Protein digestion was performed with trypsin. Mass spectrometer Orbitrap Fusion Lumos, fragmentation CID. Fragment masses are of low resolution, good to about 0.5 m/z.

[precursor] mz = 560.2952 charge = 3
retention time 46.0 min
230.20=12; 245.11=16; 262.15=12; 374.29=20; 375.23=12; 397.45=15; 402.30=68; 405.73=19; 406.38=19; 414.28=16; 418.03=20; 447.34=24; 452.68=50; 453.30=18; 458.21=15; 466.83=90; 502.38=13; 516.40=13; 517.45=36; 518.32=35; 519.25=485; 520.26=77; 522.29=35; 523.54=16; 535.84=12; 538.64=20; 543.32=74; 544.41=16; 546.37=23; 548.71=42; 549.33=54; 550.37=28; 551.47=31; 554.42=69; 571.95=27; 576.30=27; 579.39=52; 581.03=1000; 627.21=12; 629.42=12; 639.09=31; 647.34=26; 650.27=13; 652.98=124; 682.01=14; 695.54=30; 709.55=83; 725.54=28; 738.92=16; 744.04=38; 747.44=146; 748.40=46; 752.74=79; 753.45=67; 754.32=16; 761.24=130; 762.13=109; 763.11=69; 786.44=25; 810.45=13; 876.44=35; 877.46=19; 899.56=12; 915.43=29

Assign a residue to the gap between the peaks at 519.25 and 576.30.
Spacing 57.05 -> glycine (G), residue mass 57.02.

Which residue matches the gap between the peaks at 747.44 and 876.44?
Between the peaks lies a gap of 129.00, matching glutamate (E), for which the residue mass is 129.04.

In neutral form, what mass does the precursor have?
The neutral mass is 1677.864 Da, from (m/z − 1.00728) × 3.

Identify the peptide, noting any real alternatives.
(tmt)-SSDGAREPQFISR - almost certain

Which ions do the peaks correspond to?
b6 2+	402.30
b7 2+	466.83
b3	519.25
b3 iso1	520.26
y4	522.29
b4	576.30
b9 2+	579.39
y10 2+	581.03
b5	647.34
b10 2+	652.98
b11 2+	709.55
y6	747.44
y6 iso1	748.40
y7	876.44
y7 iso1	877.46

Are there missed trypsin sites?
n = 1; after R6.

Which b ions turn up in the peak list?
b3, b4, b5, b6, b7, b9, b10 and b11.